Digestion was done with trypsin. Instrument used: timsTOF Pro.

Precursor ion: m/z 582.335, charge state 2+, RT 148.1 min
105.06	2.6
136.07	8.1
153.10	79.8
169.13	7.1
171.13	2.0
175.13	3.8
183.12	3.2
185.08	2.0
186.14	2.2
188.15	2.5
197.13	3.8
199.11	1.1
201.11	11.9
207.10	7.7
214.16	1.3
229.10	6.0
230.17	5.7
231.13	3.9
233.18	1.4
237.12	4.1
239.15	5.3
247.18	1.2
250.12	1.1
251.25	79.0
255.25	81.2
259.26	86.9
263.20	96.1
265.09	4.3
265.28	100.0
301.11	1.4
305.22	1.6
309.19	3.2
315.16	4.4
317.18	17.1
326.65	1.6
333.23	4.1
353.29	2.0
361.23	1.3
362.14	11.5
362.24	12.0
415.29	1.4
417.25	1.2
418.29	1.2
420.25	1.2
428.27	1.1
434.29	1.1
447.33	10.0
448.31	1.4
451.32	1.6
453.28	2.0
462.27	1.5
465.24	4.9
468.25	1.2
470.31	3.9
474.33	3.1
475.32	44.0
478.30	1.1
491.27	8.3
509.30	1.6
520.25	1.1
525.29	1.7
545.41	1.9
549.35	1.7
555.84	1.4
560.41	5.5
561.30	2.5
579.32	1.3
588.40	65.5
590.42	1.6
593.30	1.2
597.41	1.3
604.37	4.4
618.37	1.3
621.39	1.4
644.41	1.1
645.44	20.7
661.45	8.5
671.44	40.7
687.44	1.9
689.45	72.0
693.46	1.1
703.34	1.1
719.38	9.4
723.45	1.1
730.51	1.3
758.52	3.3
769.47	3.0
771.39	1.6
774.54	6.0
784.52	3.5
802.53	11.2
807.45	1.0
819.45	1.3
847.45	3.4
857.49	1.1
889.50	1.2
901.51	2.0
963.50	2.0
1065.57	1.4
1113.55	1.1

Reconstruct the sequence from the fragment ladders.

The precursor sits at m/z 582.335 with charge 2+, so the neutral mass is 1162.655 Da.

The b ladder begins at 1.007 (a proton) and is read from the N-terminus:
b1 362.24: +361.23 = G with the terminal +304.21
b2 475.32: +113.08 = L/I
b3 588.40: +113.08 = L/I
b4 689.45: +101.05 = T
b5 802.53: +113.08 = L/I
What is left from the last b ion to MH+ less water: 343.12 = an unassigned stretch

These steps get as far as [+304.2071]-GLLTL[gap 343.12], leaving the gaps open. I and L are not distinguished.

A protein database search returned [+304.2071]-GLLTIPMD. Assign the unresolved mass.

PMD accounts for the 343.12 gap (calc. 343.120).
Peptide mass: 1162.659 Da (calculated).

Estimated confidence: 98%
Ions assigned: y2 = 265.09 | y3 = 362.14 | b1 = 362.24 | b2 = 475.32 | b3 = 588.40 | b4 = 689.45 | b5 = 802.53 | b4-H2O = 671.44 | b5-H2O = 784.52 | a2 = 447.33 | a3 = 560.41 | a4 = 661.45 | a5 = 774.54